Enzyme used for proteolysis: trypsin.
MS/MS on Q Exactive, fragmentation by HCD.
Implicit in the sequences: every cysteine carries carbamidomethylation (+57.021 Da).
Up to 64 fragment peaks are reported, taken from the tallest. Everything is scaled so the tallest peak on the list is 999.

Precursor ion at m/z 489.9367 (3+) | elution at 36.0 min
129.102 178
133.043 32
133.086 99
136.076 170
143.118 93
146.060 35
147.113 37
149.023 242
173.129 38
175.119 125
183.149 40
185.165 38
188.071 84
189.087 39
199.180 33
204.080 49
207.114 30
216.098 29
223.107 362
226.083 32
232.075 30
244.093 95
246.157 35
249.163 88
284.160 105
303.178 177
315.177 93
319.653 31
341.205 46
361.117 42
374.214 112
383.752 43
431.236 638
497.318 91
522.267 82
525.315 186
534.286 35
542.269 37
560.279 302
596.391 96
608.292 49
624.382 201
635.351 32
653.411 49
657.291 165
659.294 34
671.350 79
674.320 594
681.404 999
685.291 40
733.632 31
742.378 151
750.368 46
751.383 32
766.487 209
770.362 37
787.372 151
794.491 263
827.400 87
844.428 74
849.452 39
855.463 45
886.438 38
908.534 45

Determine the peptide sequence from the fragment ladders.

Precursor record: m/z 489.9367 | charge 3+ | neutral mass 1466.788 Da.

y ladder, starting at 19.018 for water plus a proton, read from the C-terminus:
y1 175.119: +156.101 = R
y2 246.157: +71.038 = A
y3 303.178: +57.021 = G
y4 374.214: +71.036 = A
y5 431.236: +57.022 = G
y6 560.279: +129.043 = E
y7 674.320: +114.041 = N
y9 844.428: +170.108 = perhaps A + V, or G + L/I (order unknown)
The whole peptide (MH+) lies 623.37 above the last y ion, matching residues not identified by this step

b series, read from the N-terminus, starting from a proton (1.007):
b(n) 315.177: +314.170 = perhaps K + W (order unknown)
b(n) 525.315: +210.138 = perhaps L/I + P (order unknown)
b(n) 624.382: +99.067 = V
b(n) 681.404: +57.022 = G
b(n) 794.491: +113.087 = L/I
b(n) 908.534: +114.043 = N

Partial sequence: <gap 314.170><gap 210.138>VGLNEGAGAR. Read L as L or I.

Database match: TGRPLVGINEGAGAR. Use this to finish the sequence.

314.170 = TGR (calculated 314.170)
210.138 = PL (calculated 210.137)
The peptide's calculated mass is 1466.795 Da.

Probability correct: 0.99
Ions assigned: {"175.119": "y1", "246.157": "y2", "303.178": "y3", "374.214": "y4", "431.236": "y5", "560.279": "y6", "674.320": "y7", "844.428": "y9", "315.177": "b3", "525.315": "b5", "624.382": "b6", "681.404": "b7", "341.205": "b7++", "794.491": "b8", "908.534": "b9", "542.269": "y6-H2O", "657.291": "y7-NH3", "827.400": "y9-NH3", "497.318": "a5", "596.391": "a6", "653.411": "a7", "216.098": "int(NE-CO)", "226.083": "int(NE-H2O)", "244.093": "int(NE)"}